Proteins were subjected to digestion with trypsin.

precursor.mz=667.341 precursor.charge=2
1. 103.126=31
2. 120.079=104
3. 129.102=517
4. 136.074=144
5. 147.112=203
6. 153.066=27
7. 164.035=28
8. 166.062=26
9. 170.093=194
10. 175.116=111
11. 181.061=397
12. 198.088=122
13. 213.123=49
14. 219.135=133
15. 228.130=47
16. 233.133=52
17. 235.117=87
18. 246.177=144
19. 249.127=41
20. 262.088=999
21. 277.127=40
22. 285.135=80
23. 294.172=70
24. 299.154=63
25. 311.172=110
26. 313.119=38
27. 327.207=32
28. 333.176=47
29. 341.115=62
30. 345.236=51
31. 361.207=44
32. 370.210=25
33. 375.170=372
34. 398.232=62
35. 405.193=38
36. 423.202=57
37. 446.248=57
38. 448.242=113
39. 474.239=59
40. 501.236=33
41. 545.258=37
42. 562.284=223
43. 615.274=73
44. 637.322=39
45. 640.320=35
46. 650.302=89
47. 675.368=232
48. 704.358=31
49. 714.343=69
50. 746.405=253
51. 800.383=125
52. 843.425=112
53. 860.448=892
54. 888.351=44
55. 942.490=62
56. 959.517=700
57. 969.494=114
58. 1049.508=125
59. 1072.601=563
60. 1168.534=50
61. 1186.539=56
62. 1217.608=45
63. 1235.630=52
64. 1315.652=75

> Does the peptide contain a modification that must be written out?
Yes. Present: oxidation on M2.

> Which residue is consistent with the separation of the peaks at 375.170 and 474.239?
Gap of 99.069 observed, consistent with residue mass 99.068 for valine (V).

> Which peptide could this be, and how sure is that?
NM[+15.9949]LVNALNSDVK
Confidence: 99%
Other possibilities: -

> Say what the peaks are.
129.102 y1-H2O; 147.112 y1; 198.088 b2-CH4SO; 262.088 b2; 311.172 b3-CH4SO; 361.207 y3; 375.170 b3; 448.242 y4; 474.239 b4; 545.258 y5-NH3; 562.284 y5; 675.368 y6; 746.405 y7; 843.425 y8-NH3; 860.448 y8; 942.490 y9-NH3; 959.517 y9; 1072.601 y10

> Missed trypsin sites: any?
No.

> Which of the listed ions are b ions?
b2, b3 and b4.